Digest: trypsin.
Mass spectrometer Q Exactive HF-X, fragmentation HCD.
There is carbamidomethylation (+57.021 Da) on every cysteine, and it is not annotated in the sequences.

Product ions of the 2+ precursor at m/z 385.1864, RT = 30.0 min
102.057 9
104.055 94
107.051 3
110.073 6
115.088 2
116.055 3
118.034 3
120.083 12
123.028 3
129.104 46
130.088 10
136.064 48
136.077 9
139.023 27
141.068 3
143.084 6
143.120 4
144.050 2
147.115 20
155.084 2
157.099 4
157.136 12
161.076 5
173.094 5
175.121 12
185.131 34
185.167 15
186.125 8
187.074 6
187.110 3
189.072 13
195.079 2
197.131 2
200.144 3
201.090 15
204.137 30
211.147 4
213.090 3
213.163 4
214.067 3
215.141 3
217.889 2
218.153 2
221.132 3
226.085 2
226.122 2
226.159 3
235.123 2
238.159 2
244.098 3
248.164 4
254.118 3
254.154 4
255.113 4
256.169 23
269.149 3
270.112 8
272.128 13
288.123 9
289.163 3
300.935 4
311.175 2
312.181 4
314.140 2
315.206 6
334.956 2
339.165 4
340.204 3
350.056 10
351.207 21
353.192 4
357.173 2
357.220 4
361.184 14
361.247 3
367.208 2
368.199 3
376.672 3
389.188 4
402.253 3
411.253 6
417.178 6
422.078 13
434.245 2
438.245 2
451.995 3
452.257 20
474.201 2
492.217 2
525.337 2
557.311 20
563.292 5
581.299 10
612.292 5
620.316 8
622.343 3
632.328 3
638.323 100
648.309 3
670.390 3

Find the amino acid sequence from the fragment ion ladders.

The precursor appears at m/z 385.1864 with charge 2+; its neutral mass is 768.358 Da.

y ladder as read from the C-terminus, with water plus a proton (19.018) as the base:
y1 147.115: +128.097 = K
y2 204.137: +57.022 = G
y3 351.207: +147.070 = F
y4 452.257: +101.050 = T
y5 581.299: +129.042 = E
y6 638.323: +57.024 = G
Difference between MH+ and the last y ion: 131.04 = M

The matched sequence, MGETFGK, has a theoretical mass of 768.348 Da.

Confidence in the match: near certain
What each peak is: {"immonium E": 102.057, "immonium M": 104.055, "immonium F": 120.083, "y1-H2O": 129.104, "y1-NH3": 130.088, "y1": 147.115, "a2": 161.076, "y2-H2O": 186.125, "y2-NH3": 187.110, "b2": 189.072, "y2": 204.137, "internal GET-H2O": 270.112, "internal GET": 288.123, "y3": 351.207, "parent-NH3^2": 376.672, "y4-H2O": 434.245, "y4": 452.257, "y5-H2O": 563.292, "y5": 581.299, "y6-H2O": 620.316, "y6": 638.323}